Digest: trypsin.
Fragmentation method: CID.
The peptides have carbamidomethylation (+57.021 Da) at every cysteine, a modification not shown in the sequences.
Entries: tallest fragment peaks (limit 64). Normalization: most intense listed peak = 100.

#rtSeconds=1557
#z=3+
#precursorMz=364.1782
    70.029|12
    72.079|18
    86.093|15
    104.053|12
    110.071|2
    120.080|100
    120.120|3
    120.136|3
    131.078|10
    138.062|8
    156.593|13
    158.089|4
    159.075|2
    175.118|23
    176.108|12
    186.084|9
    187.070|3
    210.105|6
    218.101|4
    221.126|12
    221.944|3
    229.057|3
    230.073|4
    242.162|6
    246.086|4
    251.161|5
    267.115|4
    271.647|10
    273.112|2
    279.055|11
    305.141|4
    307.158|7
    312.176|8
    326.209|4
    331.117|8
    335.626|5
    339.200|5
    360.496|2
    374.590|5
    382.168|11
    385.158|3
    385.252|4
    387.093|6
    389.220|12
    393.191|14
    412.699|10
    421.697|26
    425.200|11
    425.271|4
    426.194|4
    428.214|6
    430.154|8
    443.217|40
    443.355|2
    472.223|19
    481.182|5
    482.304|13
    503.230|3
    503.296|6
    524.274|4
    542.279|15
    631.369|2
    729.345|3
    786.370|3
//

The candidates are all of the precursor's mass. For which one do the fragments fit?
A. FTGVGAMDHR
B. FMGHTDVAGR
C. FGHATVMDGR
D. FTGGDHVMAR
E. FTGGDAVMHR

E, i.e. FTGGDAVMHR.

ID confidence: 90%
Fragment matches: 175.118 -> y1, 312.176 -> y2, 156.593 -> y2++, 443.217 -> y3, 542.279 -> y4, 271.647 -> y4++, 393.191 -> y7++, 421.697 -> y8++, 472.223 -> y9++, 426.194 -> y3-NH3, 524.274 -> y4-H2O, 412.699 -> y8-H2O++, 221.126 -> a2, 159.075 -> internal-TG, 187.070 -> internal-DA, 72.079 -> immonium V, 104.053 -> immonium M, 110.071 -> immonium H, 120.080 -> immonium F